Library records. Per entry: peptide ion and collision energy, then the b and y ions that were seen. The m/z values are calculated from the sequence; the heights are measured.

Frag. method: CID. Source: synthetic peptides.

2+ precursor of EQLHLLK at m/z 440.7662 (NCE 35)
```
	147.1128 = 315 <y1>
	255.6736 = 15 <y4(2+)>
	258.1085 = 283 <b2>
	260.1969 = 391 <y2>
	312.2156 = 123 <y5(2+)>
	371.1925 = 83 <b3>
	373.2809 = 539 <y3>
	376.2449 = 296 <y6(2+)>
	508.2514 = 117 <b4>
	510.3398 = 882 <y4>
	621.3355 = 133 <b5>
	623.4239 = 1000 <y5>
	734.4196 = 546 <b6>
	751.4825 = 9 <y6>
```

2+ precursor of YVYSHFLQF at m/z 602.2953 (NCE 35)
```
	263.1390 = 69 <b2>
	294.1448 = 71 <y2>
	325.6503 = 3 <b5(2+)>
	346.1818 = 11 <y5(2+)>
	399.1845 = 4 <b6(2+)>
	407.2289 = 32 <y3>
	426.2024 = 32 <b3>
	455.7265 = 112 <b7(2+)>
	471.2294 = 107 <y7(2+)>
	513.2344 = 26 <b4>
	519.7558 = 1000 <b8(2+)>
	520.7636 = 247 <y8(2+)>
	554.2973 = 70 <y4>
	650.2933 = 13 <b5>
	691.3562 = 20 <y5>
	778.3882 = 28 <y6>
	910.4457 = 169 <b7>
	941.4516 = 145 <y7>
	1038.5044 = 191 <b8>
	1040.5200 = 77 <y8>
```

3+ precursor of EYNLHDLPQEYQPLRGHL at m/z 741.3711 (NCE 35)
```
	269.1608 = 9 <y2>
	293.1132 = 21 <b2>
	298.1874 = 2 <y5(2+)>
	326.1823 = 24 <y3>
	329.1532 = 1 <b5(2+)>
	346.7137 = 78 <y6(2+)>
	407.1561 = 38 <b3>
	410.7430 = 6 <y7(2+)>
	443.2087 = 3 <b7(2+)>
	482.2834 = 56 <y4>
	492.2747 = 88 <y8(2+)>
	520.2402 = 21 <b4>
	555.7643 = 23 <b9(2+)>
	556.7960 = 37 <y9(2+)>
	595.3674 = 35 <y5>
	620.2856 = 130 <b10(2+)>
	620.8253 = 130 <y10(2+)>
	657.2991 = 46 <b5>
	669.3517 = 294 <y11(2+)>
	692.4202 = 1000 <y6>
	701.8173 = 139 <b11(2+)>
	725.8937 = 169 <y12(2+)>
	765.8466 = 76 <b12(2+)>
	772.3260 = 56 <b6>
	783.4072 = 208 <y13(2+)>
	814.3730 = 11 <b13(2+)>
	820.4788 = 144 <y7>
	851.9366 = 459 <y14(2+)>
	870.9150 = 9 <b14(2+)>
	885.4101 = 231 <b7>
	908.4786 = 75 <y15(2+)>
	948.9656 = 56 <b15(2+)>
	965.5001 = 93 <y16(2+)>
	977.4763 = 21 <b16(2+)>
	982.4629 = 28 <b8>
	983.5421 = 99 <y8>
	1046.0057 = 93 <b17(2+)>
	1047.0317 = 51 <y17(2+)>
	1110.5215 = 36 <b9>
	1112.5847 = 42 <y9>
	1239.5641 = 58 <b10>
	1240.6433 = 66 <y10>
	1337.6960 = 12 <y11>
	1402.6273 = 26 <b11>
	1450.7802 = 2 <y12>
	1530.6859 = 12 <b12>
	1565.8070 = 1 <y13>
```